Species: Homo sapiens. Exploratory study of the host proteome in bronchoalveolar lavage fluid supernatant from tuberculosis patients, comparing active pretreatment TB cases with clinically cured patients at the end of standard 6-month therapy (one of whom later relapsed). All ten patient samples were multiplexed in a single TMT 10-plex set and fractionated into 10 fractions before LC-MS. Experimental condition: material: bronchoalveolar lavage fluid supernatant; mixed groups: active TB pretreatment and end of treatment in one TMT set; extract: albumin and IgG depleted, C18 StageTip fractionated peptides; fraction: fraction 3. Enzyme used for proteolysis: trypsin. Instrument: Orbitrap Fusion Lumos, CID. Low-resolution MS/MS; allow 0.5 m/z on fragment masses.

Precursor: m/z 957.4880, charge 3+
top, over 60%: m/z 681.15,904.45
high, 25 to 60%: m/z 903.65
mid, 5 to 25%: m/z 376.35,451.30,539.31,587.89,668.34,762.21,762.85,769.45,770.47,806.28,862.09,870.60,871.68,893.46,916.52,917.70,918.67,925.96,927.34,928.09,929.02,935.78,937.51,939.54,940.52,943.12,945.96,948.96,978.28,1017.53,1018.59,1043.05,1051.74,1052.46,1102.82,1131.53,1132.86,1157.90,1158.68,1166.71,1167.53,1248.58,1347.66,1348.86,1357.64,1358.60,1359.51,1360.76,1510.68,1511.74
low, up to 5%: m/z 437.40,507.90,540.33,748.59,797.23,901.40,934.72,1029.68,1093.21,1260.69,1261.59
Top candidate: [TMT6plex]-K[TMT6plex]GQELC[Carbamidomethyl]ADYSENTFTEYK[TMT6plex] (0.99)
Mass error: +0.3 ppm
Cleavages seen: 13 of 17
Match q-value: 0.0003
Residues the ladder does not order: K1-E4, A7-D8
Annotation: [(376.35, "y(1)"), (451.30, "b(4)^2"), (507.90, "b(5)^2"), (539.31, "y(2)"), (540.33, "y(2)+i"), (587.89, "b(6)^2"), (668.34, "y(3)"), (681.15, "b(8)^2"), (762.85, "b(9)^2"), (769.45, "y(4)"), (770.47, "y(4)+i"), (806.28, "b(10)^2"), (870.60, "b(11)^2"), (916.52, "y(5)"), (917.70, "y(5)+i"), (927.34, "b(12)^2"), (978.28, "b(13)^2"), (1017.53, "y(6)"), (1018.59, "y(6)+i"), (1051.74, "b(14)^2"), (1093.21, "b(15)-18^2"), (1131.53, "y(7)"), (1166.71, "b(16)^2"), (1248.58, "b(17)^2"), (1260.69, "y(8)"), (1347.66, "y(9)"), (1360.76, "b(8)"), (1510.68, "y(10)"), (1511.74, "y(10)+i")]